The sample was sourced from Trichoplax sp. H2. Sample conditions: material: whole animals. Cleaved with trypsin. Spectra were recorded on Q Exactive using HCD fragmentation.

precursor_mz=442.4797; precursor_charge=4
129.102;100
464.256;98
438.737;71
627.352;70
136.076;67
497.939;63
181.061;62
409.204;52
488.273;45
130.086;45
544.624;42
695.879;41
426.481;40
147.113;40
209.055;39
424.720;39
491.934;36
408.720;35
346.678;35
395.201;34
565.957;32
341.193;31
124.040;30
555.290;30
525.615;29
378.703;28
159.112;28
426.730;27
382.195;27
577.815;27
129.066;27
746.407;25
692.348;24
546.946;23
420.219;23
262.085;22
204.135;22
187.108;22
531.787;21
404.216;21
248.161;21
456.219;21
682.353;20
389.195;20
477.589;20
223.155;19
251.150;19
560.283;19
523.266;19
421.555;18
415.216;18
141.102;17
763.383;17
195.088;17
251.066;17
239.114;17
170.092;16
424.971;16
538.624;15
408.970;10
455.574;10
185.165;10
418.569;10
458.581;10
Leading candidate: AGM(ox)THVLREPDRPGSK, probability 99%
Mods: oxidation on M3 | Explained intensity: 38% | Source protein: 60S ribosomal protein L3 (TRIADDRAFT_63703, B3RMI6) | Location: 57-72 | Order not fixed by the main ion series: L7-E9, P10-S15
Fragment annotation: 129.07 is b(2) | 129.10 is y(1)-18 | 130.09 is y(1)-17 | 147.11 is y(1) | 378.70 is y(7)^2 | 418.57 is y(11)^3 | 424.72 is y(15)^4 | 424.97 is y(15)^4+i | 426.48 is precursor-64^4 | 426.73 is precursor-64^4+i | 464.26 is y(12)^3 | 497.94 is y(13)^3 | 546.95 is y(14)^3 | 565.96 is y(15)^3 | 577.82 is y(10)^2 | 627.35 is y(11)^2 | 695.88 is y(12)^2 | 746.41 is y(13)^2